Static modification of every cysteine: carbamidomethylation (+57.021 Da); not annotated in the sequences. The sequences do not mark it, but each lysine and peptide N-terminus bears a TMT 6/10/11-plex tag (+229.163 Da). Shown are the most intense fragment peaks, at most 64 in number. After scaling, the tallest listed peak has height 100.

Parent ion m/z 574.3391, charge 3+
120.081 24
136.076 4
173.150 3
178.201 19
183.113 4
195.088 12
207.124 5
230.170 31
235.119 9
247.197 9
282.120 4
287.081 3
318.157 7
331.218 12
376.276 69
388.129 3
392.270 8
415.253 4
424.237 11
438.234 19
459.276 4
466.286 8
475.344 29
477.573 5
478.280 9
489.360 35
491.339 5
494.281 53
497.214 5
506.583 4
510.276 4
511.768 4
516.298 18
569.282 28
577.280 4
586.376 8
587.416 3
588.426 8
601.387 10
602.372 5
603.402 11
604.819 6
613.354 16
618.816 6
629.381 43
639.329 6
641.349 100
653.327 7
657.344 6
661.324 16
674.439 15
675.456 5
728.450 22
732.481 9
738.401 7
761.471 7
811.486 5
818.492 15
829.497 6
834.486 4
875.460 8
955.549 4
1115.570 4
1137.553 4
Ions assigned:
376.276: y1
489.360: y2
588.426: y3
675.456: y4
732.481: y5
459.276: b3
516.298: b4
629.381: b5
728.450: b6
829.497: b7
811.486: b7-H2O
1115.570: b10-H2O
601.387: a5
230.170: whole tag
ID: ASAGLVTCGSVLK
Confidence: 99%
Chemical formula: C69[13C]8H135N17[15N]2O22S | Error: -0.2 ppm | Bonds covered: 10 of 12 | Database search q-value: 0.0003 | Organism: Mus musculus | Observed mass: 1719.995 Da

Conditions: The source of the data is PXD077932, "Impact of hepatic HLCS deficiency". Origin (species): Mus musculus. The proteins were cleaved with trypsin. Mass spectrometer: Orbitrap Fusion Lumos. Fragmentation method: HCD.